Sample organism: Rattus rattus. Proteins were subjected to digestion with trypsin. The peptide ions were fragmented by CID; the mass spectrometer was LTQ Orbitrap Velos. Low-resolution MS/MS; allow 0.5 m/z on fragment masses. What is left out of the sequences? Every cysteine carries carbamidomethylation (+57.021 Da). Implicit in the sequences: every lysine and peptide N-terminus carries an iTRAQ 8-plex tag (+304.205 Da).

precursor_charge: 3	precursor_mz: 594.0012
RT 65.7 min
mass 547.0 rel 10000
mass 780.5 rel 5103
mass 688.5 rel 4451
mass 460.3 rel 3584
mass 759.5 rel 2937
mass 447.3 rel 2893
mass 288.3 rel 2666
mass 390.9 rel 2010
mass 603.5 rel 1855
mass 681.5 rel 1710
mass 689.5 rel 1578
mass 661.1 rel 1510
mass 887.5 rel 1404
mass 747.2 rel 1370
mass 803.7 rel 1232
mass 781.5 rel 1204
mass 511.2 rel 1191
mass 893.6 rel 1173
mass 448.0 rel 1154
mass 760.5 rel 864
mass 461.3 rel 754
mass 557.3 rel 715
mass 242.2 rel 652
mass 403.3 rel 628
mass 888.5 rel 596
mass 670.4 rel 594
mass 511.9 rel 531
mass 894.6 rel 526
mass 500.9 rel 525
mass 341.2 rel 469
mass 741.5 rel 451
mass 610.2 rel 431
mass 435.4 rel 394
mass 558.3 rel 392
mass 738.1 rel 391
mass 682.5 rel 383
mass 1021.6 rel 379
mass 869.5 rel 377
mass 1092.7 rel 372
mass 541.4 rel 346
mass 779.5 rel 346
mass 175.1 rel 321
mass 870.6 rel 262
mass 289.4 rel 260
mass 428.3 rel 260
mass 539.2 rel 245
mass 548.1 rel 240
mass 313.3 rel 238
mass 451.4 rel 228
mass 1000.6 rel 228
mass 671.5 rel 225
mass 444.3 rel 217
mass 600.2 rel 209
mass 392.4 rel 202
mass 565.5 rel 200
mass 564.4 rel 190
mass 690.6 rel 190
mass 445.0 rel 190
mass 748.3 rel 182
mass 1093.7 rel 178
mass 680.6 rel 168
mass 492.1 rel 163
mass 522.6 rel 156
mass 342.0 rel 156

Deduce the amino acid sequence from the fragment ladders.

The precursor at m/z 594.0012 with charge 3+ has a neutral mass of 1778.982 Da.

y-ion ladder, read starting at the C-terminus, from H2O plus a proton (19.018):
y1 175.1: +156.1 = R
y2 288.3: +113.2 = L/I
y3 403.3: +115.0 = D
y4 460.3: +57.0 = G
y6 688.5: +228.2 = a gap that may be D + L/I, or E + V, or M + P, or N + N (this step gives no order)
y7 759.5: +71.0 = A
y8 887.5: +128.0 = Q
y9 1000.6: +113.1 = L/I
Delta mass, final y ion to intact peptide (MH+): 779.4 = an unassigned stretch

b ladder (N-terminus first), start = proton (1.007):
b1 392.4: +391.4 = S with the terminal +304.21
b(n) 681.5: +289.1 = a gap that may be C(+57.02) + E (this step gives no order)
b(n) 780.5: +99.0 = V
b(n) 893.6: +113.1 = L/I
b(n) 1021.6: +128.0 = Q
b(n) 1092.7: +71.1 = A

The steps fix S{289.1}VLQA{228.2}GDLR, where a mass stands for residues that they leave open. Mass does not tell L from I, so L stands for either.

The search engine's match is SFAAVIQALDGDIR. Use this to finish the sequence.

Gap 289.1 -> FAA (289.143)
Gap 228.2 -> LD (228.111)
Whole peptide: calculated 1778.983 Da, measured 1778.982.

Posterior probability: 99%
Ions assigned: 175.1 -> y1; 288.3 -> y2; 403.3 -> y3; 460.3 -> y4; 688.5 -> y6; 759.5 -> y7; 887.5 -> y8; 444.3 -> y8++; 1000.6 -> y9; 500.9 -> y9++; 392.4 -> b1; 681.5 -> b4; 780.5 -> b5; 390.9 -> b5++; 893.6 -> b6; 447.3 -> b6++; 1021.6 -> b7; 1092.7 -> b8; 547.0 -> b8++; 603.5 -> b9++; 661.1 -> b10++; 747.2 -> b12++; 803.7 -> b13++; 557.3 -> y5-H2O; 670.4 -> y6-H2O; 741.5 -> y7-H2O; 869.5 -> y8-H2O; 541.4 -> y10-H2O++; 738.1 -> b12-H2O++; 461.3 -> y4 isotope; 671.5 -> y6-H2O isotope; 682.5 -> b4 isotope; 760.5 -> y7 isotope; 781.5 -> b5 isotope; 870.6 -> y8-H2O isotope; 888.5 -> y8 isotope; 894.6 -> b6 isotope; 1093.7 -> b8 isotope